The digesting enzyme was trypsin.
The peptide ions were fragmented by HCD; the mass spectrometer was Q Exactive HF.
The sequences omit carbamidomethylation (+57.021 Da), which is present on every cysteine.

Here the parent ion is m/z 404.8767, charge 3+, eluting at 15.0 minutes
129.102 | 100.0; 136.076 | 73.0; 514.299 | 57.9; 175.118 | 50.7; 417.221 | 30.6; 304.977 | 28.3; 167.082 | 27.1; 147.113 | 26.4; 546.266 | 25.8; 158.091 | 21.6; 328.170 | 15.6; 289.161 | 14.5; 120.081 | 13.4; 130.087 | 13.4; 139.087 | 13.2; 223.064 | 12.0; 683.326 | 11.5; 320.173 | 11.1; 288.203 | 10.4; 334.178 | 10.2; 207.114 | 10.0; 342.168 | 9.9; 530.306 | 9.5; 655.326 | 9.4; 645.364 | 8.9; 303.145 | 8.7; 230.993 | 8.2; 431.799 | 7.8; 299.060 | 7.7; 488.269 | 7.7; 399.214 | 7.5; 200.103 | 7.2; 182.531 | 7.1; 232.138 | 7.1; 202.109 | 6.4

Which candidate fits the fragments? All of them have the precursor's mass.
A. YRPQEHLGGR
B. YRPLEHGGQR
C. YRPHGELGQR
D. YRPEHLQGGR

Option D. Count the b and y ions that match: 5 for A, 6 for B, 3 for C and 9 for D.

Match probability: 0.99
What each peak is: imm Y at 136.076 | y1 at 175.118 | b3 at 417.221 | b4 at 546.266 | y1-NH3 at 158.091 | y3 at 289.161 | b5 at 683.326 | b2 at 320.173 | b5++ at 342.168 | y5 at 530.306 | a5 at 655.326 | b2-NH3 at 303.145 | b3-H2O at 399.214 | y2 at 232.138